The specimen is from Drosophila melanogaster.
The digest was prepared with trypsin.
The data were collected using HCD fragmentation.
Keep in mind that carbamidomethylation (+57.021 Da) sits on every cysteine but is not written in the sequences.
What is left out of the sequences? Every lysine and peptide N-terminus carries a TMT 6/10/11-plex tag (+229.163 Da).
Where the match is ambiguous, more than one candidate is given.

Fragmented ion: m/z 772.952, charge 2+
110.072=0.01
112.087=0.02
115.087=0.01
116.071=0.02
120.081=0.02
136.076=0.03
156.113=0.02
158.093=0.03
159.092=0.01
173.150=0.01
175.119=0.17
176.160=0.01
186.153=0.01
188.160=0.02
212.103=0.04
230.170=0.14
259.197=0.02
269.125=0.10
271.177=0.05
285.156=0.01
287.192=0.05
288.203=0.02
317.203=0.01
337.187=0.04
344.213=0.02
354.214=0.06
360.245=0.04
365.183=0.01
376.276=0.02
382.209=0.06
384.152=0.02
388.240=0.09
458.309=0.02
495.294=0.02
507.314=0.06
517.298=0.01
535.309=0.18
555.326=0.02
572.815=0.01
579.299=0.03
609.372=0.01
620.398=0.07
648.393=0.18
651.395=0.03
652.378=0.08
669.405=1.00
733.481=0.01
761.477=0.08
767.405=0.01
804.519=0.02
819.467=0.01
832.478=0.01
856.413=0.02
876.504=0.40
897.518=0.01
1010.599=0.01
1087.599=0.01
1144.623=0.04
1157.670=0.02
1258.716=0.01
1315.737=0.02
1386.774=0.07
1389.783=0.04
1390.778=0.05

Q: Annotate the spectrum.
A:
y1	175.119
y2	288.203
y4	458.309
y6	669.405
y8	897.518
y9	1010.599
y10	1157.670
y11	1258.716
b1	287.192
b2	388.240
b3	535.309
b4	648.393
b5	761.477
b6	876.504
b8	1087.599
b9	1144.623
y1-NH3	158.093
y2-NH3	271.177
y5-NH3	555.326
y6-NH3	652.378
y7-NH3	767.405
b3-H2O	517.298
a1	259.197
a2	360.245
a3	507.314
a4	620.398
a5	733.481
internal-PN	212.103
internal-PNG	269.125
internal-NGI	285.156
internal-PNGI	382.209
internal-DPNG	384.152
internal-PNGIL	495.294
R-NH3 immonium	112.087
F immonium	120.081
cleaved tag	230.170

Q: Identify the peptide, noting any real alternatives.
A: GTFIIDPNGILR [99%]

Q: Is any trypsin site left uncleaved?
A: There are none.

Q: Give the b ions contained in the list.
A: b1, b2, b3, b4, b5, b6, b8 and b9.